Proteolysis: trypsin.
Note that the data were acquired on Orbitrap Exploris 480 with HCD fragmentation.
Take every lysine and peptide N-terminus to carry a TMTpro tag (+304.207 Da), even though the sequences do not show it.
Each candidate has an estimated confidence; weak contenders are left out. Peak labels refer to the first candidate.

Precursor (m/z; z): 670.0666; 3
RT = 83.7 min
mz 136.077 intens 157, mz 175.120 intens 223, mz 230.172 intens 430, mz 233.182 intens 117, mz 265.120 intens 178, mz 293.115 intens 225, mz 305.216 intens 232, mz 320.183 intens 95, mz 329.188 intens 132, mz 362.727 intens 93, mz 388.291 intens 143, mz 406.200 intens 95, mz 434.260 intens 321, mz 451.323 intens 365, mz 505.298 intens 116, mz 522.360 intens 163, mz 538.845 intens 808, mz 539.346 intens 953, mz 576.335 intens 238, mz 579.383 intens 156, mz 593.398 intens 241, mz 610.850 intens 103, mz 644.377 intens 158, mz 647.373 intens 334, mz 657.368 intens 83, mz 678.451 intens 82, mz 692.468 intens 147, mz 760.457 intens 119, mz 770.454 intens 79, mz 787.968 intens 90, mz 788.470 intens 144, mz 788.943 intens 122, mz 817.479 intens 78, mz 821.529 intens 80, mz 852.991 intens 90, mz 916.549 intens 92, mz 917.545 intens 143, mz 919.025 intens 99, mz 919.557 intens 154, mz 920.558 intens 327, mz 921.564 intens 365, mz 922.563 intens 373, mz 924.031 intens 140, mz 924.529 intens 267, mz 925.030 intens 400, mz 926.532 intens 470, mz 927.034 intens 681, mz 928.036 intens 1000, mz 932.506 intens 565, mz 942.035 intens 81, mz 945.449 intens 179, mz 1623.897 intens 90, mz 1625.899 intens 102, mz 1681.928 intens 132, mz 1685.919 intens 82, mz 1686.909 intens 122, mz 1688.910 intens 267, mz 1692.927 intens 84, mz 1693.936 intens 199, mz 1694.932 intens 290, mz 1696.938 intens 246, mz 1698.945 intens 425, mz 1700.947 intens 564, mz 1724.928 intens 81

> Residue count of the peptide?
The peptide has 13 residues.

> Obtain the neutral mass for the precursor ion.
2007.178 Da, calculated as (m/z − 1.00728) × 3.

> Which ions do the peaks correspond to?
451.32 is y1 | 579.38 is y2 | 678.45 is y3 | 538.85 is y6++ | 787.97 is y12++ | 434.26 is b1 | 505.30 is b2 | 576.34 is b3 | 647.37 is b4 | 760.46 is b5 | 817.48 is b6 | 932.51 is b7 | 305.22 is tag ion | 539.35 is y6++ isotope | 788.47 is y12++ isotope

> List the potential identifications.
EAAALGDIREVQK - very strong, 99%

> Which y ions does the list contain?
y1, y2, y3, y6 and y12.